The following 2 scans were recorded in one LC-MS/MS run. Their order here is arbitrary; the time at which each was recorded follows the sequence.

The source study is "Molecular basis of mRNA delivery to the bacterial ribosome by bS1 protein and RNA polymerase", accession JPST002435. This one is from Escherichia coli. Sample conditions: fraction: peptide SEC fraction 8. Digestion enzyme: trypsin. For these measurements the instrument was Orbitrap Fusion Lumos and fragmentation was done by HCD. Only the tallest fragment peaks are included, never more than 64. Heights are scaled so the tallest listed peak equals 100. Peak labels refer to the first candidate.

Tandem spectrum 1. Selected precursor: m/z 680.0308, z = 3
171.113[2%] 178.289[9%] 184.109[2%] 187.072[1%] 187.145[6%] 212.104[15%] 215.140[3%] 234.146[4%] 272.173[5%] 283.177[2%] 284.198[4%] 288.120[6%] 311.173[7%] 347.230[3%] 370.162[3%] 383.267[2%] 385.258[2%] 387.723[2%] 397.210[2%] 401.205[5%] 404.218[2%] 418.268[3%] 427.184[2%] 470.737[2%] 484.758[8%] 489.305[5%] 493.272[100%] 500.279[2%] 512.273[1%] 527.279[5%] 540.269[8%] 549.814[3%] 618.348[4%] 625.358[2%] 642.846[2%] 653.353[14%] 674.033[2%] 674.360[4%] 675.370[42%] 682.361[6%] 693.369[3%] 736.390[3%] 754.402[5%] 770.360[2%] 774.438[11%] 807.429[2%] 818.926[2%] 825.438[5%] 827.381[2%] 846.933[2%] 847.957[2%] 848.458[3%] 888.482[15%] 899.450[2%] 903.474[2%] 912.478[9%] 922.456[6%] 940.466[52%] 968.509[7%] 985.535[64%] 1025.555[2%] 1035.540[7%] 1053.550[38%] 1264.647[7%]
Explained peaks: 234.146 [y2 +SK], 347.230 [y3 +L], 418.268 [y4 +A], 489.305 [y5 +A], 618.348 [y6 +E], 675.370 [y7 +G], 774.438 [y8 +V], 387.723 [y8++], 888.482 [y9 +N], 985.535 [y10 +P], 493.272 [y10++], 549.814 [y11++ +I], 642.846 [y13++ +AD], 693.369 [y14++ +T], 171.113 [b2 +LG], 397.210 [b4 +PE], 540.269 [b5 +E(+14.02)], 653.353 [b6 +I], 754.402 [b7 +T], 825.438 [b8 +A], 940.466 [b9 +D], 1053.550 [b10 +I], 1264.647 [b12 +PN], 968.509 [y10-NH3], 484.758 [y10-NH3++], 736.390 [b7-H2O], 807.429 [b8-H2O], 922.456 [b9-H2O], 1035.540 [b10-H2O], 512.273 [a5], 625.358 [a6], 1025.555 [a10], 674.033 [prec-H2O+++], 674.360 [prec-NH3+++], 184.109 [int. PN-CO], 187.072 [int. AD], 187.145 [int. IT-CO], 212.104 [int. PN], 215.140 [int. IT], 288.120 [int. TAD], 311.173 [int. PNV], 370.162 [int. PEE(+14.02)], 401.205 [int. ITAD], 427.184 [int. GPEE(+14.02)]
Interpretation: LGPEE(+14.02)ITADIPNVGEAALSK
Chance of being right: 85%
Other candidates: LGPE(+14.02)EITADIPNVGEAALSK (5%)
Localization is not certain.
tR = 74.7 min

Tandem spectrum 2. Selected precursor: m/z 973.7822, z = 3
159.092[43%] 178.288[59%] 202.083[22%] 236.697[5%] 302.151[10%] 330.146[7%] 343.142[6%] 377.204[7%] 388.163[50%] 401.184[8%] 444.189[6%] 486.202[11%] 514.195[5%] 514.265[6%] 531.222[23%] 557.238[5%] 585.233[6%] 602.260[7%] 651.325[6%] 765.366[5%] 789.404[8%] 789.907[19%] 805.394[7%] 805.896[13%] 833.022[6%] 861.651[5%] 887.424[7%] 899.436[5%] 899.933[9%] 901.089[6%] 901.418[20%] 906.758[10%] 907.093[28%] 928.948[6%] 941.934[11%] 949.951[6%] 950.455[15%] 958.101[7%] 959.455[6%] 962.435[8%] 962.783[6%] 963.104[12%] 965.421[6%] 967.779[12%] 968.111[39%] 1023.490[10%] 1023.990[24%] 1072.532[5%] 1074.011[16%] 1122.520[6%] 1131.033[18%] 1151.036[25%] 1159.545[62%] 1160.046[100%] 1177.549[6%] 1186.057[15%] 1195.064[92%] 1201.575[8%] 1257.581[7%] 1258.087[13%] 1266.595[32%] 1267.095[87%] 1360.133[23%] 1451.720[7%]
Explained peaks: 377.204 [y3 +TEK], 514.265 [y4 +H], 651.325 [y5 +H], 765.366 [y6 +N], 1072.532 [y9 +GLH], 1201.575 [y10 +E], 1451.720 [y12 +LH], 899.436 [y15++ +C(+57.02)SV], 949.951 [y16++ +T], 1023.490 [y17++ +F], 1074.011 [y18++ +T], 1131.033 [y19++ +N], 1159.545 [y20++ +G], 1195.064 [y21++ +A], 1266.595 [y22++ +E(+14.02)], 906.758 [y23+++ +W], 202.083 [b2 +SN], 388.163 [b3 +W], 531.222 [b4 +E(+14.02)], 602.260 [b5 +A], 1122.520 [y19-NH3++], 1151.036 [y20-NH3++], 1186.057 [y21-H2O++], 1257.581 [y22-H2O++], 1258.087 [y22-NH3++], 514.195 [b4-NH3], 585.233 [b5-NH3], 967.779 [prec-H2O+++], 968.111 [prec-NH3+++], 302.151 [int. WE(+14.02)-CO], 330.146 [int. WE(+14.02)], 401.184 [int. WE(+14.02)A], 444.189 [int. NWE(+14.02)], 159.092 [imm. W], 899.933 [y15++ iso1], 907.093 [y23+++ iso1], 1023.990 [y17++ iso1], 1160.046 [y20++ iso1], 1267.095 [y22++ iso1]
Interpretation: SNWE(+14.02)AGNTFTC(+57.02)SVLHEGLHNHHTEK
Chance of being right: 90%
tR = 35.7 min